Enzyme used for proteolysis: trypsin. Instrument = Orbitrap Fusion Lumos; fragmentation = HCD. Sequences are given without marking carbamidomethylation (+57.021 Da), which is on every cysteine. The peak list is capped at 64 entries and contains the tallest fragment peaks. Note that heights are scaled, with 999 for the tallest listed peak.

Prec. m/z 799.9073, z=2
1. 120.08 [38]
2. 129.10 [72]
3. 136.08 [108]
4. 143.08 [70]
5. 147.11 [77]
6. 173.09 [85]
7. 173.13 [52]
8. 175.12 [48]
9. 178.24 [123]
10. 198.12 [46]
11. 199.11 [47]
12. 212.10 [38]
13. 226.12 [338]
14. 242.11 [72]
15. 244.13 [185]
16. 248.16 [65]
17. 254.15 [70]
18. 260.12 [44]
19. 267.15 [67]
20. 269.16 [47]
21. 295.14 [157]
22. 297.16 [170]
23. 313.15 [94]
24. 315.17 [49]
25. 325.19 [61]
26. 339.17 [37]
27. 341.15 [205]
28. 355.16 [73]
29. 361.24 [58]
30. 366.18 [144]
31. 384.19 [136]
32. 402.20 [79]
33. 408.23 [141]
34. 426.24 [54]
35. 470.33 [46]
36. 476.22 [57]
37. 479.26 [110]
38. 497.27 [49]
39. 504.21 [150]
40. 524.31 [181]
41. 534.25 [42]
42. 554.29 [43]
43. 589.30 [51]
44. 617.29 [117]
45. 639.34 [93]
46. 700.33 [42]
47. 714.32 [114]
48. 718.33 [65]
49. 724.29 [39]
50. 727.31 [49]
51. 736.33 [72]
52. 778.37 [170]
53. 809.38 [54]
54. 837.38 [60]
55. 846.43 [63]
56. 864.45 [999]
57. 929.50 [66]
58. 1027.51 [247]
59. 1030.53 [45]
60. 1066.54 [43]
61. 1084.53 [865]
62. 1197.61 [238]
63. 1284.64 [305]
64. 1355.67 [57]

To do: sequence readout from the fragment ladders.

Precursor: m/z 799.9073; charge: 2+; neutral mass: 1597.800 Da.

y-ion series, C-terminus onward, starting at 19.018 (water plus a proton):
y1 147.11: +128.09 = K
y2 248.16: +101.05 = T
y3 361.24: +113.08 = L/I
y4 524.31: +163.07 = Y
y5 639.34: +115.03 = D
y7 864.45: +225.11 = a gap that may be P + Q (this step gives no order)
y8 1027.51: +163.06 = Y
y9 1084.53: +57.02 = G
y10 1197.61: +113.08 = L/I
y11 1284.64: +87.03 = S
y12 1355.67: +71.03 = A
Delta (MH+ - last y): 243.14 = a gap that may be D + K, or R + S (this step gives no order)

b series, N-terminal end first, starting from the mass of a proton (1.007):
b2 143.08: +142.07 = a mass that would fit A + A
b3 244.13: +101.05 = T
b4 315.17: +71.04 = A
b5 402.20: +87.03 = S

Combined: <142.07>TASLGY<225.11>DYLTK. These steps give only the mass of each gap. L is written for L/I.

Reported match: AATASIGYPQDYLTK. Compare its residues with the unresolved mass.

142.07: AA, 142.074 by calculation
225.11: PQ, 225.111 by calculation
Peptide mass: 1597.799 Da (calculated).

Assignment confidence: 99%
Interpreted peaks:
| m/z | ion |
|---|---|
| 147.11 | y1 |
| 248.16 | y2 |
| 361.24 | y3 |
| 524.31 | y4 |
| 639.34 | y5 |
| 864.45 | y7 |
| 1027.51 | y8 |
| 1084.53 | y9 |
| 1197.61 | y10 |
| 1284.64 | y11 |
| 1355.67 | y12 |
| 143.08 | b2 |
| 244.13 | b3 |
| 315.17 | b4 |
| 402.20 | b5 |
| 129.10 | y1-H2O |
| 846.43 | y7-H2O |
| 226.12 | b3-H2O |
| 297.16 | b4-H2O |
| 384.19 | b5-H2O |
| 497.27 | b6-H2O |
| 554.29 | b7-H2O |
| 173.09 | internal AT |
| 242.11 | internal TAS-H2O |
| 260.12 | internal TAS |
| 341.15 | internal PQD |
| 504.21 | internal YPQD |
| 617.29 | internal PQDYL |
| 136.08 | Imm-Y |